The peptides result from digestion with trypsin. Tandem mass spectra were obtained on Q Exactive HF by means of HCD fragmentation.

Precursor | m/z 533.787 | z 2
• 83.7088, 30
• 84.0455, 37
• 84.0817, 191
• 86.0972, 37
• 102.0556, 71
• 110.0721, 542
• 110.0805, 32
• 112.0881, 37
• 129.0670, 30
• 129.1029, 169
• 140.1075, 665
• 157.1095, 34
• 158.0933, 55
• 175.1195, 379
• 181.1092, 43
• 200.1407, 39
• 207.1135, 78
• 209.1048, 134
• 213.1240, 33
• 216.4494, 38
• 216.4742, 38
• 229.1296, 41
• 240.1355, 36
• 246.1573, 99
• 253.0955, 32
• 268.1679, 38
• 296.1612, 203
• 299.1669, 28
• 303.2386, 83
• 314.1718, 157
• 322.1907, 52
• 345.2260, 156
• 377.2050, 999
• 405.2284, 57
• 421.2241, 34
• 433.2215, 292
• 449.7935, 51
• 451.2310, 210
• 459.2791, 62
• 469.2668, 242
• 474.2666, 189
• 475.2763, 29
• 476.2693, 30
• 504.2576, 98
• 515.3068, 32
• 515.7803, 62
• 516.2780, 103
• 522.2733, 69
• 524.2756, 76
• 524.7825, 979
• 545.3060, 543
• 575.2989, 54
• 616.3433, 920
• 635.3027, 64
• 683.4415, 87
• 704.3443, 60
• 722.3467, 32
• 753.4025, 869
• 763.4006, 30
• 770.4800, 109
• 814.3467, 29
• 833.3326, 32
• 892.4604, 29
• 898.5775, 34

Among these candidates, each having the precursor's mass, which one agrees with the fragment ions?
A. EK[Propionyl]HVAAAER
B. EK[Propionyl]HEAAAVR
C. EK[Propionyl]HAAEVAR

Option: C; peptide: EK[Propionyl]HAAEVAR. Matched b and y ions stand at 9 for A, 10 for B and 14 for C.

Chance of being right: 90%
Marked peaks: {"y1": 175.1195, "y2": 246.1573, "y3": 345.2260, "y4": 474.2666, "y5": 545.3060, "y6": 616.3433, "y7": 753.4025, "y7²⁺": 377.2050, "y8²⁺": 469.2668, "b2": 314.1718, "b3": 451.2310, "b4": 522.2733, "b6": 722.3467, "b8": 892.4604, "y1-H2O": 157.1095, "y1-NH3": 158.0933, "y2-NH3": 229.1296, "b2-H2O": 296.1612, "b3-H2O": 433.2215, "b4-H2O": 504.2576, "b5-H2O": 575.2989, "b6-H2O": 704.3443, "a1": 102.0556, "p-H2O²⁺": 524.7825, "HA-CO internal": 181.1092, "HA internal": 209.1048, "K[Propionyl]H internal": 322.1907, "imm(E-H2O)": 84.0455, "imm(H)": 110.0721, "imm(R-NH3)": 112.0881}